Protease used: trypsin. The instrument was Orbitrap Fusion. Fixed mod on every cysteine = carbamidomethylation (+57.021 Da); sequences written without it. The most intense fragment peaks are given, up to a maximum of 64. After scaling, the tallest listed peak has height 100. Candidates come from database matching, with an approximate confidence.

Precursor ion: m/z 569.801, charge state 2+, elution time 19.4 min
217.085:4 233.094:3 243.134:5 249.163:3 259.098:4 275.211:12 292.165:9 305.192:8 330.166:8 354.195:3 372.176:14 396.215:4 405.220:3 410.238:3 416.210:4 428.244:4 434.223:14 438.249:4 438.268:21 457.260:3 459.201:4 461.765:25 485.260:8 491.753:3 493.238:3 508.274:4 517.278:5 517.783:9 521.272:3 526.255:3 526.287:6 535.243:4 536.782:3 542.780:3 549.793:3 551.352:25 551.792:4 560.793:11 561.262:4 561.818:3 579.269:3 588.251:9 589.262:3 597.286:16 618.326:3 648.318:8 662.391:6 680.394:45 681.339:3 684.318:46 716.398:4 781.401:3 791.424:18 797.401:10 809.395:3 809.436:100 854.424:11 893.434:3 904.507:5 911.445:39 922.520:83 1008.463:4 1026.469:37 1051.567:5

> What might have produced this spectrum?
1) SEIEELYKK	0.99

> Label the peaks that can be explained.
809.436,y6
922.520,y7
680.394,y5
461.765,y7(2+)
551.352,y4
438.268,y3
791.424,y6-H2O
372.176,int. EIE
275.211,y2
560.793,parent-H2O(2+)
588.251,b5
517.783,y8-NH3(2+)
292.165,int. YK
485.260,int. IEEL
330.166,b3
526.287,y8(2+)
662.391,y5-H2O
243.134,int. EI
517.278,y8-H2O(2+)
1051.567,y8
904.507,y7-H2O
396.215,y6-H2O(2+)
217.085,b2
459.201,b4
405.220,y6(2+)
Looks chimeric with: LDGGLSYETGK (2+, m/z 570.28): y4 434.223, y5 597.286, y6 684.318, y7 797.401, y8 854.424, y9 911.445, y10 1026.469